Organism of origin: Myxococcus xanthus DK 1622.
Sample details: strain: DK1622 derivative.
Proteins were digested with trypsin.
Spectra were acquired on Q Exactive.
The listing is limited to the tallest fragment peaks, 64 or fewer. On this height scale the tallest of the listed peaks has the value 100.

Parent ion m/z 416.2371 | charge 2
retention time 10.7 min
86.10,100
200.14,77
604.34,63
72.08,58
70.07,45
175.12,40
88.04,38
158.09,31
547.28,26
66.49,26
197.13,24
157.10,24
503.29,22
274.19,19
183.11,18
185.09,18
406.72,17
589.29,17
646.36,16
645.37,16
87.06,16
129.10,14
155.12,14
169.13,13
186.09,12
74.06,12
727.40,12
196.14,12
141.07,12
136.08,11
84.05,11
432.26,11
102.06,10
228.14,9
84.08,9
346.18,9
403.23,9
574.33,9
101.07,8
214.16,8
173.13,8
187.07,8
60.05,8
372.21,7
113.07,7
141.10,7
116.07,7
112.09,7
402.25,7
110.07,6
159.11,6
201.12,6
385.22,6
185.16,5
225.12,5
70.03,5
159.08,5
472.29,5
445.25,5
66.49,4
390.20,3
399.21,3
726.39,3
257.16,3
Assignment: NLTTQVR [near certain]
Mods: none
Formula: C34H62N12O12
Calculated monoisotopic mass: 830.4610 Da
Bonds covered: 5 of 6
Measured neutral mass: 830.460 Da
Peak identities:
  175.12 y1+
  274.19 y2+
  402.25 y3+
  503.29 y4+
  604.34 y5+
  228.14 b2+
  158.09 y1-NH3+
  257.16 y2-NH3+
  385.22 y3-NH3+
  87.06 a1+
  200.14 a2+
  72.08 immonium V
  74.06 immonium T
  84.05 immonium Q-NH3
  86.10 immonium L/I
  101.07 immonium Q
  112.09 immonium R-NH3